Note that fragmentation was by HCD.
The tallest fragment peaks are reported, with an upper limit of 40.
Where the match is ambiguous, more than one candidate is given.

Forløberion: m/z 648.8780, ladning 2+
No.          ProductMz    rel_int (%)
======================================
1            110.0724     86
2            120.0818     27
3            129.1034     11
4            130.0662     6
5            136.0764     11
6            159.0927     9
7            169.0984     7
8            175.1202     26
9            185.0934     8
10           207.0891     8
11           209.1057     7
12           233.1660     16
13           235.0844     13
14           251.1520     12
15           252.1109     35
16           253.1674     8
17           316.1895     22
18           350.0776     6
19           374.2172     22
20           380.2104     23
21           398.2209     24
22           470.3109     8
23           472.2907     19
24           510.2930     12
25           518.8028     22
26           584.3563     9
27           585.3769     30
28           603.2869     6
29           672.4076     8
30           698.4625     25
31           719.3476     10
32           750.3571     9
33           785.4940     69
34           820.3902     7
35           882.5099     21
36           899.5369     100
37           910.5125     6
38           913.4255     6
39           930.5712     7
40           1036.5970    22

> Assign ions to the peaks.
110.07 Imm-H
120.08 Imm-F
185.09 int(PS)
233.17 a2
251.15 int(LH)
252.11 int(HN)
316.19 y3
380.21 b3-H2O
398.22 b3
470.31 int(SILR)
472.29 y4
510.29 y9-NH3++
518.80 y9++
585.38 y5
698.46 y6
785.49 y7
882.51 y8-NH3
899.54 y8
1036.60 y9

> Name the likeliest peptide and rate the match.
FLHNSILRPSL (prob. 99%)

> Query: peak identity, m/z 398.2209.
You are looking at b3 at m/z 398.2209, which corresponds to the first 3 residues (FLH), charge 1+.